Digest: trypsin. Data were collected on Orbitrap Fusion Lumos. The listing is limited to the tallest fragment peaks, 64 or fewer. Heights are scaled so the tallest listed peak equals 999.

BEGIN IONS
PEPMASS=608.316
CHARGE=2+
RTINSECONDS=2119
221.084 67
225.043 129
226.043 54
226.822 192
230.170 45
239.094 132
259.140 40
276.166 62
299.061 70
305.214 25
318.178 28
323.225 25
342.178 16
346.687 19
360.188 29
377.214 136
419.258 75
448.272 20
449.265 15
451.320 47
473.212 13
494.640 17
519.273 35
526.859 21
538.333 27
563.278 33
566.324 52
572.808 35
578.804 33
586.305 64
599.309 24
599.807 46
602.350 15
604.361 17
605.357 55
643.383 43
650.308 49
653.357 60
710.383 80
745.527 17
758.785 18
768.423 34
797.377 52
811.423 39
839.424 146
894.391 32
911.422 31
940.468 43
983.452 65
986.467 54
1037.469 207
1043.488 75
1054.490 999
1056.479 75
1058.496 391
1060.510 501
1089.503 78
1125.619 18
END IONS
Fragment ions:
276.166 y2
377.214 y3
563.278 y5
650.308 y6
797.377 y7
419.258 b1
566.324 b2
653.357 b3
710.383 b4
839.424 b5
940.468 b6
259.140 y2-NH3
360.188 y3-NH3
538.333 a2
811.423 a5
599.309 precursor-H2O++
599.807 precursor-NH3++
305.214 cleaved tag
Ranked matches: {"(tmtpro)-NFSGETTR": 0.99}
Matched intensity: 21%
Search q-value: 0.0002
Neutral mass: 1214.617 Da